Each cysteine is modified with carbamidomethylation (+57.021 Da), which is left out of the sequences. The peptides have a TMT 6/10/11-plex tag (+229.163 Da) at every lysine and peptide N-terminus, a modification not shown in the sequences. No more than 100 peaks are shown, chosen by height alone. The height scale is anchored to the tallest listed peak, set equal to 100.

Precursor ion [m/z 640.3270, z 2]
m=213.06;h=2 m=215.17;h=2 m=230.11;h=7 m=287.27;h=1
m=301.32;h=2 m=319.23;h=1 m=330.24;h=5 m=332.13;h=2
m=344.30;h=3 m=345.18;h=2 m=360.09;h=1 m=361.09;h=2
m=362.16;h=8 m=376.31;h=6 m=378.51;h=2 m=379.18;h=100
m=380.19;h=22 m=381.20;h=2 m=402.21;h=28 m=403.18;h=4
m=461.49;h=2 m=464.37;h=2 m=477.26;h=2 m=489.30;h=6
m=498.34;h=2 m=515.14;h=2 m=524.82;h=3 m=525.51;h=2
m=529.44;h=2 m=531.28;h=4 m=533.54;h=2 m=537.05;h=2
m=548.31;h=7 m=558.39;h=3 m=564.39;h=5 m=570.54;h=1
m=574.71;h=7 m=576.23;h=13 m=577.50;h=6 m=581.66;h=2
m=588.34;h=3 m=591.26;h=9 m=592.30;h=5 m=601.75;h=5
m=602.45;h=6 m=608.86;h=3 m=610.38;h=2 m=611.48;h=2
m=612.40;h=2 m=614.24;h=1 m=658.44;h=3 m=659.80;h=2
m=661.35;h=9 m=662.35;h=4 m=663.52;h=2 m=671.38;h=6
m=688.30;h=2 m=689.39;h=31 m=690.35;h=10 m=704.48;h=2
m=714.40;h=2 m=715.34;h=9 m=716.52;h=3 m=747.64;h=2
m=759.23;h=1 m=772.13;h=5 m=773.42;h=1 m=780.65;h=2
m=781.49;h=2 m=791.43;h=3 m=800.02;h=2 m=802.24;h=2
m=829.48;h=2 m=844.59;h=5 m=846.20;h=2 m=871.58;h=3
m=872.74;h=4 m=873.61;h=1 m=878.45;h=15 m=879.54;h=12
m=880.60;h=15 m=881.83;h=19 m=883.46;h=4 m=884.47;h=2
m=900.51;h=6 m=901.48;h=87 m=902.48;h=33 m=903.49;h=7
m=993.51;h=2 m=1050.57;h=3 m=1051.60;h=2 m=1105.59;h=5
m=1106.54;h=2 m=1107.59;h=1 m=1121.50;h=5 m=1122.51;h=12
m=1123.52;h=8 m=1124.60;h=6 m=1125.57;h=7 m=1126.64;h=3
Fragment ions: 215.17 y2-NH3, 362.16 y3-NH3, 379.18 y3, 380.19 y3 M+1, 402.21 b2, 403.18 b2 M+1, 489.30 b3, 548.31 a4, 558.39 b4-H2O, 576.23 b4, 591.26 y5, 661.35 a5, 671.38 b5-H2O, 689.39 b5, 690.35 b5 M+1, 791.43 y7, 878.45 y8, 883.46 b7-H2O, 884.47 b7-H2O M+1, 901.48 b7, 902.48 b7 M+1, 1105.59 b9, 1106.54 b9 M+1
Top candidate: GDSSLPDFGR (confidence 0.99)
Chemical formula: C52[13C]4H87N14[15N]O19 | Calculated mass: 1278.6407 Da | Backbone bonds with an ion: 6 of 9 | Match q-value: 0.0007 | Neutral mass: 1278.639 Da | Residues whose order the peaks leave open: G1-D2, P6-D7, F8-G9

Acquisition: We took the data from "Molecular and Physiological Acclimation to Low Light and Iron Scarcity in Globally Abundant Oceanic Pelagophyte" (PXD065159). Organism of origin: Pelagomonas calceolata. The sample: strain: CCMP1756; material: cells; medium: Aquil synthetic seawater; mixed conditions: iron replete, deplete and resupply at high and low light, day and night, plus pooled reference; fraction: 3. Digested with trypsin. Spectra were acquired by CID fragmentation; the instrument was LTQ Orbitrap Velos. Fragment masses are of low resolution, good to about 0.5 m/z.